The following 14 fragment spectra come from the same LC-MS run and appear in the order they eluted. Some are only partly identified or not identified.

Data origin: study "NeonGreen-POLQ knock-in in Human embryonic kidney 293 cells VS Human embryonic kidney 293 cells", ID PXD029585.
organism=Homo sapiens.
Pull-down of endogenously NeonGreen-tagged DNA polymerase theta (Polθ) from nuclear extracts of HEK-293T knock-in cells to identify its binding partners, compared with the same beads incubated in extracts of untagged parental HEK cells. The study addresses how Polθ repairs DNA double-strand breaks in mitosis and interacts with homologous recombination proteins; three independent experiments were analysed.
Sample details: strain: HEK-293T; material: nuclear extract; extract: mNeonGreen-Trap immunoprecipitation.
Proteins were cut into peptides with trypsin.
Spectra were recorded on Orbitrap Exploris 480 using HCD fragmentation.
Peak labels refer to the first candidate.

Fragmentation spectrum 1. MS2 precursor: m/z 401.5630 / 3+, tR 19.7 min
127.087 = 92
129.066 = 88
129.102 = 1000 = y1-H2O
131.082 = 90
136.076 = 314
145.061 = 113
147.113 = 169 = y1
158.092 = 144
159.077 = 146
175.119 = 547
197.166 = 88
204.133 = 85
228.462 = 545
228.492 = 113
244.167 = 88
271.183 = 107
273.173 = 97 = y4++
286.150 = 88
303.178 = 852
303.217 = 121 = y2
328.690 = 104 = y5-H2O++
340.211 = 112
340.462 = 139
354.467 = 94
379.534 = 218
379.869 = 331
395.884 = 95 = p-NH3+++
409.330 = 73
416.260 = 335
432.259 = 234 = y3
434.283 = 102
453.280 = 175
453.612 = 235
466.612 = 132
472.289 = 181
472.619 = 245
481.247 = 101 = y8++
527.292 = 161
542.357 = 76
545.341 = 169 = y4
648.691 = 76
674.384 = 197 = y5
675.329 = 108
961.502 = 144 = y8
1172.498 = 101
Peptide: KLSAEELERK [firm, 99%]
PTMs: none
Chemical formula: C51H91N15O18
Matched intensity: 28%
Bond coverage: 6 of 9
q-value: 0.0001

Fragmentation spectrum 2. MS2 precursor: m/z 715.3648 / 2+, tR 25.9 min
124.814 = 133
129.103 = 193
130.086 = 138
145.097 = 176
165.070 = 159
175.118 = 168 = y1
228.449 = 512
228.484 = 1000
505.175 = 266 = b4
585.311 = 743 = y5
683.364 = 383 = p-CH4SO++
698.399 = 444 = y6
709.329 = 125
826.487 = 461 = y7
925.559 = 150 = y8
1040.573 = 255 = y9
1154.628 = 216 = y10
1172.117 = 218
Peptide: M[+15.9949]QNDVKLPQGQR [firm, 99%]
PTMs: oxidation on M1
Chemical formula: C58H100N20O20S
Matched intensity: 54%
Bond coverage: 7 of 11
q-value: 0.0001

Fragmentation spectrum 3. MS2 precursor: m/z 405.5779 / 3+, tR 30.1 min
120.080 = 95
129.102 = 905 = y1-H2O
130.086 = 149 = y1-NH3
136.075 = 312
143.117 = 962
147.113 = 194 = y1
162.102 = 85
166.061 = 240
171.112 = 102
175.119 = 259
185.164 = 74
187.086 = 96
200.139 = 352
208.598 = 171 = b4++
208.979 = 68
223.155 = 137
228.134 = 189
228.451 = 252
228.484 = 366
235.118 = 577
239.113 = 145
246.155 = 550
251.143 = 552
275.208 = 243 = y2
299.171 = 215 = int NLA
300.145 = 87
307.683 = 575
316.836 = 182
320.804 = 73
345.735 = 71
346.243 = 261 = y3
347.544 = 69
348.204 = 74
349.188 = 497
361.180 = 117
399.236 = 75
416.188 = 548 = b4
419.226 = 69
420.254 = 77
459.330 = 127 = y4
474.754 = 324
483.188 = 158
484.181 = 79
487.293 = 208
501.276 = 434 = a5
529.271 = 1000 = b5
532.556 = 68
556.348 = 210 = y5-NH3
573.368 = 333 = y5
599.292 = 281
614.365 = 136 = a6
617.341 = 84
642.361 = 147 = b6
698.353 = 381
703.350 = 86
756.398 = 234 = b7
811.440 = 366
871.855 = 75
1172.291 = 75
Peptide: SGRDLINLAKK [firm, 99%]
PTMs: none
Chemical formula: C52H95N17O16
Matched intensity: 36%
Bond coverage: 7 of 10
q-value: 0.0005
Likely interfering peptide: GIPHLVTHDAR (3+, m/z 405.89): b2 at 171.11; y1 at 175.12; y2 at 246.16; y3 at 361.18; y5 at 599.29; y6 at 698.35; y7 at 811.44

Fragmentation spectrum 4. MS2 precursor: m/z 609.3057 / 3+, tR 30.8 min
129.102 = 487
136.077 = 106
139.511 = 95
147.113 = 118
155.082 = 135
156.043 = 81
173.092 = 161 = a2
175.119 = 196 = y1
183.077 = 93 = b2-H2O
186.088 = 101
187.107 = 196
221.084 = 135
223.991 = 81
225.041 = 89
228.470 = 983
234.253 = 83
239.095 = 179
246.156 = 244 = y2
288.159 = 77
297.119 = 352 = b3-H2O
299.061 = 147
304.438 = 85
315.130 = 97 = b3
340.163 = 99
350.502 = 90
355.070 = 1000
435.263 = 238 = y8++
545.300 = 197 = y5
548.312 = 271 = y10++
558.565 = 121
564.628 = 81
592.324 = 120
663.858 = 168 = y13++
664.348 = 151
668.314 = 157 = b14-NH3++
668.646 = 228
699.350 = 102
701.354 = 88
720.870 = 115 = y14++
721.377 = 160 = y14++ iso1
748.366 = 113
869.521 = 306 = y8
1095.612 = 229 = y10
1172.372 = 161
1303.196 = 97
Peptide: EANANGSSPEPVKAVEAR [good, 90%]
PTMs: none
Chemical formula: C75H124N24O29
Matched intensity: 35%
Bond coverage: 8 of 17
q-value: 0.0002

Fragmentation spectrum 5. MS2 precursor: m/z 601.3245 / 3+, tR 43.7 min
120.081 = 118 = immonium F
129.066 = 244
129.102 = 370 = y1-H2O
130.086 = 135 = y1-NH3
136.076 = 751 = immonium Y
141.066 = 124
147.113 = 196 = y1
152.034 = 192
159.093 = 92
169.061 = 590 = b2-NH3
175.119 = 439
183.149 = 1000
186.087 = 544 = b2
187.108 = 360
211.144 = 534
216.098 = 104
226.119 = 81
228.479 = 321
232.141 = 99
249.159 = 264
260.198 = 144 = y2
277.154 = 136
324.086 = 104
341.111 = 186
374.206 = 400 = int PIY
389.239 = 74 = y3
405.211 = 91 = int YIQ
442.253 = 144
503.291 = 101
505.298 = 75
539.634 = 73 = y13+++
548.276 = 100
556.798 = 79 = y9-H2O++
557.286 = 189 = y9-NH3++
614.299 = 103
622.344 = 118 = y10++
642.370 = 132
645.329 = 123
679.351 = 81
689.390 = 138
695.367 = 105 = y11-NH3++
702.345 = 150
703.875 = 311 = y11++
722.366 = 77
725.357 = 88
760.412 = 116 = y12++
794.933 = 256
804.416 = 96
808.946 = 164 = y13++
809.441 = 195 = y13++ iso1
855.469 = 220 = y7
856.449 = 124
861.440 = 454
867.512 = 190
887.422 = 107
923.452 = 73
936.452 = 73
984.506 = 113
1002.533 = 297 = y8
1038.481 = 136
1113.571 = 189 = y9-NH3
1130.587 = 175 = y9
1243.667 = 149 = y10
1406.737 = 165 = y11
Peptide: GQPIYIQFSNHKELK [firm, 99%]
PTMs: none
Chemical formula: C83H128N22O23
Matched intensity: 45%
Bond coverage: 10 of 14
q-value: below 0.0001

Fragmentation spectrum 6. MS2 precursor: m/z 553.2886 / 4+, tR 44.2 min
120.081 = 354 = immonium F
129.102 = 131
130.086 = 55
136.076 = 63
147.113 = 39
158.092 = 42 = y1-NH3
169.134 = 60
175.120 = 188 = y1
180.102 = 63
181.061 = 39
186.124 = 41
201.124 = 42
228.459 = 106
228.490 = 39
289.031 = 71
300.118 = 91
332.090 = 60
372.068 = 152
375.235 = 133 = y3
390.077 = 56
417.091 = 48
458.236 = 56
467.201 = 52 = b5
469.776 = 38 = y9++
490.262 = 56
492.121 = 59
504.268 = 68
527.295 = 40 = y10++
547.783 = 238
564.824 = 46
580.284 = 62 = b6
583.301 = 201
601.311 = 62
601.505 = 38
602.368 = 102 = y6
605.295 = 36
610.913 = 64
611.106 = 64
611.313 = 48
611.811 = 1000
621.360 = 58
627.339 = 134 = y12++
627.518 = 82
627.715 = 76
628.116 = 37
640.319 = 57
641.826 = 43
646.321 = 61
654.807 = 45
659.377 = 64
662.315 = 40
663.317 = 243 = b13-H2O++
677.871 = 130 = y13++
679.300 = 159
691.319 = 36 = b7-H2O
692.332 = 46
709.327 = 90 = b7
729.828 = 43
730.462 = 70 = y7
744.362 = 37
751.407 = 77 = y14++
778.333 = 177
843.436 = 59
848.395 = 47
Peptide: GHNGTIEFTSLDAHKGVALSR [firm, 99%]
PTMs: none
Chemical formula: C95H152N30O31
Matched intensity: 29%
Bond coverage: 11 of 20
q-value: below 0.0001

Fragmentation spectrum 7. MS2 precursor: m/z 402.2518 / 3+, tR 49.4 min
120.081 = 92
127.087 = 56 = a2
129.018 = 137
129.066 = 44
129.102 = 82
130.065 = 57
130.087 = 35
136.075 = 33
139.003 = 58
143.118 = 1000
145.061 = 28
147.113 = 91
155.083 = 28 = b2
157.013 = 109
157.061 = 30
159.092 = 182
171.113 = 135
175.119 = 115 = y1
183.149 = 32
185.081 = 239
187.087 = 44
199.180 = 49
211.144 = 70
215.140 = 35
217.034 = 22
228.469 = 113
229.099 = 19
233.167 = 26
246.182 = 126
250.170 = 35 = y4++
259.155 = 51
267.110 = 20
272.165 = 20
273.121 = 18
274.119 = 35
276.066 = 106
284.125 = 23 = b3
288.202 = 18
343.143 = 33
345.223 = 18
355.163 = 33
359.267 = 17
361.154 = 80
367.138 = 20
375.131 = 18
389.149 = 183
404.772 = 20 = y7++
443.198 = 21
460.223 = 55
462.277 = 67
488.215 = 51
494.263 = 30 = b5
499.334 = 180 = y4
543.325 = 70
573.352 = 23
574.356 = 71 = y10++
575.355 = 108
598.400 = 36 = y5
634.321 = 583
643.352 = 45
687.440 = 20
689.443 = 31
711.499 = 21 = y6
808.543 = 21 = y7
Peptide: GPELPLVPVKR [good, 90%]
PTMs: none
Chemical formula: C56H97N15O14
Matched intensity: 12%
Bond coverage: 8 of 10
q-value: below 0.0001

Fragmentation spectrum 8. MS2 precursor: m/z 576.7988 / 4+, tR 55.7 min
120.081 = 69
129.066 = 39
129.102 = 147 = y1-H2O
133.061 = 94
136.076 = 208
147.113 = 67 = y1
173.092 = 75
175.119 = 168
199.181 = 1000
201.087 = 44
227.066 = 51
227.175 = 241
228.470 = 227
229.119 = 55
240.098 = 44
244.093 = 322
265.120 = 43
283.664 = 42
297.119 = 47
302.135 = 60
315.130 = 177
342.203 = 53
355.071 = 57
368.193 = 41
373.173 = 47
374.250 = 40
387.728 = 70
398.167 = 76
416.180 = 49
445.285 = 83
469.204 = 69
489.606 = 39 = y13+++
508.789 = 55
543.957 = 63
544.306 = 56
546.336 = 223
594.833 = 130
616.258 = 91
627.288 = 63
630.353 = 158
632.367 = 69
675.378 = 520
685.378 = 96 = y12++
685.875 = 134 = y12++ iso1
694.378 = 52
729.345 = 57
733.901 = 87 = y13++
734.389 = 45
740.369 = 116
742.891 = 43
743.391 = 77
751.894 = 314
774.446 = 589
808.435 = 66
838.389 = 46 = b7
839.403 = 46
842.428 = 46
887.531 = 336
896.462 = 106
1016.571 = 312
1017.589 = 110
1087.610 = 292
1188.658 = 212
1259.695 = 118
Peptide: GPRPWEDPDLLQGRNPESLK [tentative, 60%] or another sequence or form [tentative, 40%]

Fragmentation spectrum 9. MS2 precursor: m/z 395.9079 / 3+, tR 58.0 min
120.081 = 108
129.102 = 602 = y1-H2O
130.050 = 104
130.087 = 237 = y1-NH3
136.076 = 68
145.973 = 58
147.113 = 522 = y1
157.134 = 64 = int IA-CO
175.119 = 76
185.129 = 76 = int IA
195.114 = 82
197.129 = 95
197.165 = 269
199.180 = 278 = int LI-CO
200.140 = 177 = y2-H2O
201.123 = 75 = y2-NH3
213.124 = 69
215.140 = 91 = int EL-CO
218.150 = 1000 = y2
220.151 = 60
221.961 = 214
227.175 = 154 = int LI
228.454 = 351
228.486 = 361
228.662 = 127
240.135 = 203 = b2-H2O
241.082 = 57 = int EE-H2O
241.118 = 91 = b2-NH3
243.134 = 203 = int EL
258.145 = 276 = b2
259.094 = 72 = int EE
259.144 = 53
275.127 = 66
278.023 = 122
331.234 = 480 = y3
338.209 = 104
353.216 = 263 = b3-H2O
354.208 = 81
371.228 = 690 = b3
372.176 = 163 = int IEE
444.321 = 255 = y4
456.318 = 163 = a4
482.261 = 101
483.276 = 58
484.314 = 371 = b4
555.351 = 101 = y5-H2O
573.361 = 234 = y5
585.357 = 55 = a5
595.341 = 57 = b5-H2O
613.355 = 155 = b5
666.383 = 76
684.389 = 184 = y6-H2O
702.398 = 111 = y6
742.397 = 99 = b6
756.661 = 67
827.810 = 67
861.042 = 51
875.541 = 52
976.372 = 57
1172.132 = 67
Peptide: KELIEELIAK [firm, 99%]
PTMs: none
Chemical formula: C54H96N12O17
Matched intensity: 71%
Bond coverage: 8 of 9
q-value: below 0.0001

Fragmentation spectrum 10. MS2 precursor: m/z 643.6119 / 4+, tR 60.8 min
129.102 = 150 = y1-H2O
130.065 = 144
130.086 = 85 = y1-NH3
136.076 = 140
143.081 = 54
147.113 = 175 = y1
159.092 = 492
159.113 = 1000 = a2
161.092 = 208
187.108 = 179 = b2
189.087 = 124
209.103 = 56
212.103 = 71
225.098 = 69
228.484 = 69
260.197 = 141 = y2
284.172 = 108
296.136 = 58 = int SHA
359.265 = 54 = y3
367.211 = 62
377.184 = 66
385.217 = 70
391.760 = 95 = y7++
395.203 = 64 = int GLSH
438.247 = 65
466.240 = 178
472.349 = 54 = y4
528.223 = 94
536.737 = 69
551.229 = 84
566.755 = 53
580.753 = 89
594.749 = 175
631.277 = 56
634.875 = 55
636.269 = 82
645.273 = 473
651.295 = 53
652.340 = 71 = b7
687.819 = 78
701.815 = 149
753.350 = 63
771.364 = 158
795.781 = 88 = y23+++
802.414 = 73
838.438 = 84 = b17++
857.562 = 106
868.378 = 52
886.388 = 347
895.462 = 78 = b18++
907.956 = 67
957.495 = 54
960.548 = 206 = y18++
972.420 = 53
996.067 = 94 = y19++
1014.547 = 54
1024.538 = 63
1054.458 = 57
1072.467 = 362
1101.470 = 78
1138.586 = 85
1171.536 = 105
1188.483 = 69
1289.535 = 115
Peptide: SVGLSHAPTLLGRPSSDNPNVLVLK [good, 90%]
PTMs: none
Chemical formula: C113H191N33O35
Matched intensity: 33%
Bond coverage: 9 of 24
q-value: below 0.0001

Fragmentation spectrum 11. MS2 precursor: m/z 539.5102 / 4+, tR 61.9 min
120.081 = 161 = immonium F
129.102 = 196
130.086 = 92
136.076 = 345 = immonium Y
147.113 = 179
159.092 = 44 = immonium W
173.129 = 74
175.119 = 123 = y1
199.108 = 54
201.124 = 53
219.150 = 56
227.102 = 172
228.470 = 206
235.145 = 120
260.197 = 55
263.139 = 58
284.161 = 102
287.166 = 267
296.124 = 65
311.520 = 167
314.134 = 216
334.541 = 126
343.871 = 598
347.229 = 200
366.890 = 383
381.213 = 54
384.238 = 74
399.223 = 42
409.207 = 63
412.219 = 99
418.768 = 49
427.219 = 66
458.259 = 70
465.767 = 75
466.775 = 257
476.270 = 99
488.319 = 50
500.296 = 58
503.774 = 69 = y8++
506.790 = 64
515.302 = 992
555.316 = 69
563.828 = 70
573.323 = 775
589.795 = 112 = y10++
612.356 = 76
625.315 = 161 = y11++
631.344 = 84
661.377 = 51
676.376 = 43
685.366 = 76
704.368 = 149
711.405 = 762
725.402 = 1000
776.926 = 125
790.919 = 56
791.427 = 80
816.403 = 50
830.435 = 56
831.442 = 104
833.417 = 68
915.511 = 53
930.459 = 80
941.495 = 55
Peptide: YGAWDEALAGDVAFDKDRR [tentative, 60%] or another sequence or form [tentative, 40%]
Likely interfering peptide: VYFRLPRPPPPEMPESLK (4+, m/z 539.05): y1 at 147.11; y2 at 260.20; b2 at 263.14; y3 at 347.23; y4 at 476.27; y5 at 573.32; y6 at 704.37; y8 at 930.46

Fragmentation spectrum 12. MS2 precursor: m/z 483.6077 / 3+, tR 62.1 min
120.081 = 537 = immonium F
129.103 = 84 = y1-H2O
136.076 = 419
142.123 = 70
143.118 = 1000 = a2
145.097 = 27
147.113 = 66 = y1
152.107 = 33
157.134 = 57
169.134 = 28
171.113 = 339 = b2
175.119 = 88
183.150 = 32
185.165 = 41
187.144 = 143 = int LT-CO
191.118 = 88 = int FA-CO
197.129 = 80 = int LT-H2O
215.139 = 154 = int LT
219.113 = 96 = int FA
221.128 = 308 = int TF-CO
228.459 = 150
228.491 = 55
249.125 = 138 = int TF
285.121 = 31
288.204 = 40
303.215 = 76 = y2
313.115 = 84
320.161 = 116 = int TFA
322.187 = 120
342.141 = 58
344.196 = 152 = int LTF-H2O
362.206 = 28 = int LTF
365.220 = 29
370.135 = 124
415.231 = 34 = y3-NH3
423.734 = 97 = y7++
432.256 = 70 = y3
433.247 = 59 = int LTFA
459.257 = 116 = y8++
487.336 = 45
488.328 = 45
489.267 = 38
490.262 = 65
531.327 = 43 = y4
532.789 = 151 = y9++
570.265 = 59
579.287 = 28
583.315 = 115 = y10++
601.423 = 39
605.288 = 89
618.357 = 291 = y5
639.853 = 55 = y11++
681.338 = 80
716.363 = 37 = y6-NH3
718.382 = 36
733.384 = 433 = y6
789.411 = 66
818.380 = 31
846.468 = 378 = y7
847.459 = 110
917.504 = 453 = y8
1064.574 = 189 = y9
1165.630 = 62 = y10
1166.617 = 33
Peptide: AVLTFALDSVERK [firm, 99%]
PTMs: none
Chemical formula: C65H109N17O20
Matched intensity: 73%
Bond coverage: 11 of 12
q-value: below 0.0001

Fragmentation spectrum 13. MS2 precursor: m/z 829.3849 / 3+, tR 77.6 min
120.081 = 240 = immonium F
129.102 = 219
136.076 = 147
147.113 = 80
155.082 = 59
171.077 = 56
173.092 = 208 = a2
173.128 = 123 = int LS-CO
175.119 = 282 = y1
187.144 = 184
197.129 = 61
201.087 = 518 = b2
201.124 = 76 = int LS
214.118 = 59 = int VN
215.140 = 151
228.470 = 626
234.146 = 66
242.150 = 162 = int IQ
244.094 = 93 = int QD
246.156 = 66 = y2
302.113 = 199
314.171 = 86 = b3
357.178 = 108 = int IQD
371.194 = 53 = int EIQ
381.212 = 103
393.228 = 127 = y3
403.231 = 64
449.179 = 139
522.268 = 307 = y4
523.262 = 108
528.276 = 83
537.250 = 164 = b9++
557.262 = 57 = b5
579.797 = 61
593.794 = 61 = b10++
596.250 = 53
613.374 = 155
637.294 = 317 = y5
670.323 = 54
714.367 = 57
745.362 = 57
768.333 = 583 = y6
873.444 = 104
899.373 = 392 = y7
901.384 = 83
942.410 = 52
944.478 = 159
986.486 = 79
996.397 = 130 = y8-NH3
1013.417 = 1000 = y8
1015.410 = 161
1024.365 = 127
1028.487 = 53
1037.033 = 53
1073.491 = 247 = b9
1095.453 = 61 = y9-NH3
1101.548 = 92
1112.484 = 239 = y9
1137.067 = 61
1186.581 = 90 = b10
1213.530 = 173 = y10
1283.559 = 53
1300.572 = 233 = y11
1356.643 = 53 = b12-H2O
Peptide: AEIQDMKQELSTVNMMDEFAR [firm, 99%]
PTMs: none
Chemical formula: C103H168N28O37S3
Matched intensity: 62%
Bond coverage: 15 of 20
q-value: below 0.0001

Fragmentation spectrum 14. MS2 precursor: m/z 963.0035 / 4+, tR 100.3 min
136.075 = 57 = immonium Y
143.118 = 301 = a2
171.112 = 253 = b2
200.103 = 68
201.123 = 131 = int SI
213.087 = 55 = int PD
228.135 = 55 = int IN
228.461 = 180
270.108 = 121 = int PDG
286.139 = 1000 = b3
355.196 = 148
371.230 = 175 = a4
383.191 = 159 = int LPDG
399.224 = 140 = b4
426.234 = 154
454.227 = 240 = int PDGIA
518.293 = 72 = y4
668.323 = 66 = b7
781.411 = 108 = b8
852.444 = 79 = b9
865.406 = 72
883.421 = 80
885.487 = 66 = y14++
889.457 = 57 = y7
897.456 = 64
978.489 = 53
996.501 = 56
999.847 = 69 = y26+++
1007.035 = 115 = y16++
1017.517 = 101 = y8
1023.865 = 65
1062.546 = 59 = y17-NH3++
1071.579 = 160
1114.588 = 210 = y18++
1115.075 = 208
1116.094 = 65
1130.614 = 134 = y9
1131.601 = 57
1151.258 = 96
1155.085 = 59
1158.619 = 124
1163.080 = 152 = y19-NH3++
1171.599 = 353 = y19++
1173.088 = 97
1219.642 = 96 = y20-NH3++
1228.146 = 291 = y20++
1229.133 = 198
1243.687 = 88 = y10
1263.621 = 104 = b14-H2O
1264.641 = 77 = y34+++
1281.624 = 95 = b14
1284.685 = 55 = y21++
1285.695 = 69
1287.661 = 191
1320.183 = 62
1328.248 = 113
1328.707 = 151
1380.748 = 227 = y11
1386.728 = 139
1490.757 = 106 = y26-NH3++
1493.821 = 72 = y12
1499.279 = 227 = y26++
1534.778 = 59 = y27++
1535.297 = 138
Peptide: GIDLPDGIAPSSASIINSQNEYLIHLLQELENKEK [firm, 99%]
PTMs: none
Chemical formula: C169H274N44O58
Matched intensity: 67%
Bond coverage: 20 of 34
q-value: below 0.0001